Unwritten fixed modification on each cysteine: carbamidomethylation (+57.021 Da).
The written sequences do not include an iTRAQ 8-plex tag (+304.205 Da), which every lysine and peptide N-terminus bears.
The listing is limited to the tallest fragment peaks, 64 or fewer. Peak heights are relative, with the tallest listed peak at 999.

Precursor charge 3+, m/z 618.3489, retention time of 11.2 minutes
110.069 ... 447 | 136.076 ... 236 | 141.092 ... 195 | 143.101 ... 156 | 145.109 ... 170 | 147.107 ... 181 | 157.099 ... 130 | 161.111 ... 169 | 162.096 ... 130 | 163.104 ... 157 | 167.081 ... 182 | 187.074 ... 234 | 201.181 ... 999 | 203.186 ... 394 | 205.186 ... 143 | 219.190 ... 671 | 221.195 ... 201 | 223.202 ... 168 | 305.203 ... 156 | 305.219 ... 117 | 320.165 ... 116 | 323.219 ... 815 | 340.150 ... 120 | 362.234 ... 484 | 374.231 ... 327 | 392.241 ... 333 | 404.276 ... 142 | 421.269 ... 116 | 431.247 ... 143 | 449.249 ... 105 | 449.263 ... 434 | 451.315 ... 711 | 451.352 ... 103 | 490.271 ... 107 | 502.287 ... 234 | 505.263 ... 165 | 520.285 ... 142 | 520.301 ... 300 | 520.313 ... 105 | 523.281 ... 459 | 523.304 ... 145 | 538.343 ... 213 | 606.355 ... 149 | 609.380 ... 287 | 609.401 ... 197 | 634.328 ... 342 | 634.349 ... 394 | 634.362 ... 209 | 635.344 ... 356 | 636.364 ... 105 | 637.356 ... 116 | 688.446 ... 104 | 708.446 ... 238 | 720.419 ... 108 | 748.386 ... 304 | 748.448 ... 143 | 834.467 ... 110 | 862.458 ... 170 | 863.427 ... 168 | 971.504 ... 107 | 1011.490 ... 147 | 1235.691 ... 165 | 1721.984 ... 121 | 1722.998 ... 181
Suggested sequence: SMPQNPSVVASK
Confidence in the match: high
Modifications: only the fixed ones | Monoisotopic mass: 1852.0338 Da | Intensity explained: 18% | Residues whose order the peaks leave open: P3-Q4, N5-V8
Assigned peaks:
451.315  y1
523.281  b2
392.241  b1
748.386  b4
609.380  y3
708.446  y4
538.343  y2
505.263  b2-H2O

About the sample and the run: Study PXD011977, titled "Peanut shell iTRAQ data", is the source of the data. Species sampled: Arachis hypogaea. Conditions of this sample: run type: fraction series; material: shell; extract: high-pH reversed-phase peptide fraction; itraq channels: mixed treatment conditions. The peptides result from digestion with trypsin. Spectra from TripleTOF 5600.